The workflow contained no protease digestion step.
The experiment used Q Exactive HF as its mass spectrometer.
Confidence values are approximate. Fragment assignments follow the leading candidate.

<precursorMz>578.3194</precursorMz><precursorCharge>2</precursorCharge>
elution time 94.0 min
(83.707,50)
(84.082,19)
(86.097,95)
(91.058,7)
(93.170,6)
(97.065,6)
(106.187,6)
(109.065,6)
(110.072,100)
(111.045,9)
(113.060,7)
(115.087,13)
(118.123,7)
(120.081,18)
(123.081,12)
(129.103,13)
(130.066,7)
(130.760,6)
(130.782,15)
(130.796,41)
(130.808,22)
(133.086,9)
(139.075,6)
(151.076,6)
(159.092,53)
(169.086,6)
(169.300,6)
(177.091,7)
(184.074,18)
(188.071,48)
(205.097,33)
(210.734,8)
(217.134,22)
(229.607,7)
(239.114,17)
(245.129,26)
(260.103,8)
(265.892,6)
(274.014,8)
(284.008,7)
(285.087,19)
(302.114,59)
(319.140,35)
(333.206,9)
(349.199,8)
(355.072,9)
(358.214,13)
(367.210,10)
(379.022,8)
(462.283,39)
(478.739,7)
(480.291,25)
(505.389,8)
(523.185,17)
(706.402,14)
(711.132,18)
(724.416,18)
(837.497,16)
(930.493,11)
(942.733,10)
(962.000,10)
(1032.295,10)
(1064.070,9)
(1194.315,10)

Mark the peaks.
205.097 is y1, 319.140 is y2, 239.114 is b2, 367.210 is b3, 480.291 is b4, 724.416 is b6, 837.497 is b7, 302.114 is y2-NH3, 349.199 is b3-H2O, 462.283 is b4-H2O, 706.402 is b6-H2O, 217.134 is PF-CO internal, 245.129 is PF internal, 358.214 is IPF internal, 84.082 is imm. K-NH3, 86.097 is imm. L/I, 110.072 is imm. H, 120.081 is imm. F, 159.092 is imm. W

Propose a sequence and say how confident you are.
HTKIPFINW (confidence 0.99)

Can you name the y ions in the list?
y1 and y2.